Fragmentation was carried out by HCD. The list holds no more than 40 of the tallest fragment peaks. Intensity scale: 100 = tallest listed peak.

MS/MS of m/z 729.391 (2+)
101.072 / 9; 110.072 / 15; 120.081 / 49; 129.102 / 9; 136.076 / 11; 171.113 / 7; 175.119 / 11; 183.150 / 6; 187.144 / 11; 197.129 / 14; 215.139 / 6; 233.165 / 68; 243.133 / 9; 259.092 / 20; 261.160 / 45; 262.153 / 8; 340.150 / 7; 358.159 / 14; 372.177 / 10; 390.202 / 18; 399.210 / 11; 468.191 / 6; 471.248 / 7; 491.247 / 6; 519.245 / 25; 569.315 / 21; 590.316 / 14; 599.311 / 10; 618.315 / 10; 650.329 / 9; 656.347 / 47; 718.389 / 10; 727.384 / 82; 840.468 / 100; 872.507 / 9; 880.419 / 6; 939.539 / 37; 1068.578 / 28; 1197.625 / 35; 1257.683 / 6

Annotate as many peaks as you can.
110.072 imm H; 120.081 imm F; 171.113 int. GL; 175.119 y1; 215.139 int. LE-CO; 233.165 a2; 243.133 int. LE; 259.092 int. EE; 261.160 b2; 262.153 y2; 340.150 int. EEV-H2O; 358.159 int. EEV; 372.177 int. LEE; 390.202 b3; 399.210 y3; 471.248 int. LEEV; 491.247 a4; 519.245 b4; 569.315 y5; 590.316 y11-H2O(2+); 599.311 y11(2+); 618.315 b5; 656.347 y6; 727.384 y7; 840.468 y8; 939.539 y9; 1068.578 y10; 1197.625 y11

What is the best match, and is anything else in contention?
FLEEVLASGLHSR (prob. 0.99)

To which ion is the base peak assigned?
The m/z 840.468 peak is y8, meaning the last 8 residues (LASGLHSR), charge 1+.

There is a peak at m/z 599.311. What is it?
The peak at m/z 599.311 is assigned to y11(2+), which represents the last 11 residues (EEVLASGLHSR), charge 2+.

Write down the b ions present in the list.
b2, b3, b4 and b5.

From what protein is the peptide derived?
Vacuolar protein sorting-associated protein 45 (VPS45, Q9NRW7), residues 543 to 555.